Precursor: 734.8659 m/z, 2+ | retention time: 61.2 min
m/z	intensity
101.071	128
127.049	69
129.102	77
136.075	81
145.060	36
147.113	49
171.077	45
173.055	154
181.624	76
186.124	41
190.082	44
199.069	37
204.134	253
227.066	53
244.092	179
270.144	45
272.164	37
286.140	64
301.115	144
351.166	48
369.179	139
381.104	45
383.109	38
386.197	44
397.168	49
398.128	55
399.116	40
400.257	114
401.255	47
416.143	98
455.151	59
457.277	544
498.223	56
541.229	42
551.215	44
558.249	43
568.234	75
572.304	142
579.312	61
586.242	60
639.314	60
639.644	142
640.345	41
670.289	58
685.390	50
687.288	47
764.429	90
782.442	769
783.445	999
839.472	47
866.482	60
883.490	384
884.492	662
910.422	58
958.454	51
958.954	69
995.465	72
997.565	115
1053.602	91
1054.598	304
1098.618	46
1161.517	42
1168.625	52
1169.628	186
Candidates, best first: {"GDQDGLTPLDGPVGK": "99%"}
Mods: none | Chemical formula: C62H101N17O24 | Calculated monoisotopic mass: 1467.7205 Da | Error: -2.2 ppm | Explained intensity: 51% | Bonds covered: 11 of 14 | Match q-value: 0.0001 | Measured neutral mass: 1467.717 Da | Order not fixed by the main ion series: G1-D2, G5-L6, P12-V13
Annotation:
101.071	128	imm. Q
127.049	69	unassigned
129.102	77	y1-H2O
136.075	81	unassigned
145.060	36	a2
147.113	49	y1
171.077	45	unassigned
173.055	154	b2
181.624	76	unassigned
186.124	41	y2-H2O
190.082	44	unassigned
199.069	37	unassigned
204.134	253	y2
227.066	53	unassigned
244.092	179	internal-DQ
270.144	45	unassigned
272.164	37	unassigned
286.140	64	internal-DGL
301.115	144	b3
351.166	48	unassigned
369.179	139	internal-DGPV
381.104	45	unassigned
383.109	38	unassigned
386.197	44	unassigned
397.168	49	unassigned
398.128	55	b4-H2O
399.116	40	b4-NH3
400.257	114	y4
401.255	47	unassigned
416.143	98	b4
455.151	59	b5-H2O
457.277	544	y5
498.223	56	unassigned
541.229	42	unassigned
551.215	44	unassigned
558.249	43	a6
568.234	75	b6-H2O
572.304	142	y6
579.312	61	internal-PLDGPV
586.242	60	b6
639.314	60	unassigned
639.644	142	unassigned
640.345	41	unassigned
670.289	58	unassigned
685.390	50	y7
687.288	47	b7
764.429	90	y8-H2O
782.442	769	y8
783.445	999	unassigned
839.472	47	unassigned
866.482	60	unassigned
883.490	384	y9
884.492	662	unassigned
910.422	58	unassigned
958.454	51	unassigned
958.954	69	unassigned
995.465	72	unassigned
997.565	115	unassigned
1053.602	91	y11
1054.598	304	unassigned
1098.618	46	unassigned
1161.517	42	unassigned
1168.625	52	y12
1169.628	186	unassigned

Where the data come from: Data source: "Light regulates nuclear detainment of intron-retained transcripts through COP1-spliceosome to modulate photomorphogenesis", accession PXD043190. The sample analysed here came from Arabidopsis thaliana. Sample conditions: genotype: DCS1 overexpression (YFP tag); treatment: immunoprecipitation bait DCS1 (YFP tag). The proteins had been digested by trypsin. Instrument: Orbitrap Fusion (fragmentation by HCD).